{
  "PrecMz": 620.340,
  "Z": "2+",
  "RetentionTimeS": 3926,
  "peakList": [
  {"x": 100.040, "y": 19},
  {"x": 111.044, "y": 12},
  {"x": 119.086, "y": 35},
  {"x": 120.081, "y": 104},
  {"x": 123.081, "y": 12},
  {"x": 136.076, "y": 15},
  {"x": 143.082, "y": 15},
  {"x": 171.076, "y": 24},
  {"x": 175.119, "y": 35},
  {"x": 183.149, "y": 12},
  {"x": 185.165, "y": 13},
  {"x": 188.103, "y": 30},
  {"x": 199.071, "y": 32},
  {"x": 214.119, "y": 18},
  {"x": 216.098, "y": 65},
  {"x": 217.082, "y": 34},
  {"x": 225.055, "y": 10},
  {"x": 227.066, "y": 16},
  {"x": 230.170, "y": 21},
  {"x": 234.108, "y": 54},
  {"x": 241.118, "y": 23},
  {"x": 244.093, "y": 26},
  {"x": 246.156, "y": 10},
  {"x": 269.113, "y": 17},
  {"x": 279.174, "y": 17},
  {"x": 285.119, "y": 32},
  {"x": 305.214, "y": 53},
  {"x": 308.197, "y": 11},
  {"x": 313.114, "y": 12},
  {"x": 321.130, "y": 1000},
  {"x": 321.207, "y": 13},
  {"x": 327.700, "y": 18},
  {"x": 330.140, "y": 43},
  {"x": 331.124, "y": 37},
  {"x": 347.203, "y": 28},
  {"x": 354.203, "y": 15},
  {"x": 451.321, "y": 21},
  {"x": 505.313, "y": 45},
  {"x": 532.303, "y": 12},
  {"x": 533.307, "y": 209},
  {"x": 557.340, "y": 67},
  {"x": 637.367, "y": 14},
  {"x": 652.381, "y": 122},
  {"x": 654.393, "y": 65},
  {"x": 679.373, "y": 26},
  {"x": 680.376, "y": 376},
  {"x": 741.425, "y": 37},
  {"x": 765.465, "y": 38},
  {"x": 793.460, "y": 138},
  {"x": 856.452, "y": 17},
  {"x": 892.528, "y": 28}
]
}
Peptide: [TMTpro]-PMFIVNTN [very strong]
Theoretical neutral mass: 1238.6654 Da
From protein: Macrophage migration inhibitory factor (MIF, P14174)
Residues: 2-9
Cleavage: one end was not made by the enzyme
Order not fixed by the main ion series: P1-M2, T7-N8
Assignments:
120.081,F immonium
216.098,y2-H2O
217.082,y2-NH3
234.108,y2
305.214,whole tag
330.140,y3-H2O
331.124,y3-NH3
505.313,a2
533.307,b2
652.381,a3
680.376,b3
765.465,a4
793.460,b4
892.528,b5

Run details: Source organism: Homo sapiens. Proteins were proteolysed with trypsin. The measurements used Q Exactive as the mass spectrometer and HCD for fragmentation.